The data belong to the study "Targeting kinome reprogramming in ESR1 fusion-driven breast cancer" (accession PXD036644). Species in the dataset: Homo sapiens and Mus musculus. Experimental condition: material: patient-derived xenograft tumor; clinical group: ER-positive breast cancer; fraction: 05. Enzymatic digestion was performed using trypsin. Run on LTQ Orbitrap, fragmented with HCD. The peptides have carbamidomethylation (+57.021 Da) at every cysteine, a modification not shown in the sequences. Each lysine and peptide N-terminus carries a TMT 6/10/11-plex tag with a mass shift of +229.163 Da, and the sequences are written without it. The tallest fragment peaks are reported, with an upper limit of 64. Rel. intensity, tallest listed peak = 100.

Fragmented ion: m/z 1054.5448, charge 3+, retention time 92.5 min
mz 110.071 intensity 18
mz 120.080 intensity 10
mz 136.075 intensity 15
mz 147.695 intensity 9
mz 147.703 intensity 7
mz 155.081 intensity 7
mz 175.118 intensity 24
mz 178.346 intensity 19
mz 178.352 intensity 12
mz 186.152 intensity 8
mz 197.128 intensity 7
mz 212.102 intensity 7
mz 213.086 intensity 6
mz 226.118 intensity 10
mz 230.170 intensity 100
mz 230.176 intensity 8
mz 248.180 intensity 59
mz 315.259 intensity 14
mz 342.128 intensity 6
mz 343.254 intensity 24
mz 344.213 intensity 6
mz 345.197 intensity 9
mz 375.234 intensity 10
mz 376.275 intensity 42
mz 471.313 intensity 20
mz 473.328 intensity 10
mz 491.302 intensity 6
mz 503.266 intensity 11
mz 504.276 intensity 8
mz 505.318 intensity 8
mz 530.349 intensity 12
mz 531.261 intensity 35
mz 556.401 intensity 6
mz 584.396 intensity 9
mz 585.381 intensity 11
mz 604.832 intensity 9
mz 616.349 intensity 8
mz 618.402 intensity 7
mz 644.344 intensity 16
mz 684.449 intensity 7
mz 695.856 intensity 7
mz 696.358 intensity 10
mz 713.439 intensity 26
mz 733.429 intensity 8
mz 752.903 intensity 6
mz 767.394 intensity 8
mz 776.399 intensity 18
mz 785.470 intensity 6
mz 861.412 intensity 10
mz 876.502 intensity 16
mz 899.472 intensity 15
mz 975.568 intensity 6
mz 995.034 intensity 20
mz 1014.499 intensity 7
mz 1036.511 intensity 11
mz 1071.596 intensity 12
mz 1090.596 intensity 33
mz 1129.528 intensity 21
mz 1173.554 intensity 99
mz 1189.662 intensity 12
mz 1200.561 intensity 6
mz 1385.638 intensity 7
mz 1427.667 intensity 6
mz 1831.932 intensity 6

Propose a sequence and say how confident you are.
LQLEYVDVVFANRPDPNTPMEETVR (confidence 99%)

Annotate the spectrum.
m/z 230.170: tag ion
m/z 1173.554: y10
m/z 1090.596: b7
m/z 713.439: b4
m/z 175.118: y1
m/z 343.254: b1
m/z 995.034: b15 2+
m/z 471.313: b2
m/z 876.502: b5
m/z 136.075: immonium Y
m/z 315.259: a1
m/z 1189.662: b8
m/z 1036.511: y18 2+
m/z 375.234: y3
m/z 861.412: y7
m/z 120.080: immonium F
m/z 584.396: b3
m/z 504.276: y4
m/z 1385.638: y12
m/z 556.401: a3
m/z 975.568: b6

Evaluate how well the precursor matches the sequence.
Calculated m/z 1054.5428 implies an error of +1.9 ppm.

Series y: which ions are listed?
y1, y3, y4, y7, y10, y12 and y18.

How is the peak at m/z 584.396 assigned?
m/z 584.396: b3, the first 3 residues (LQL), charge 1+.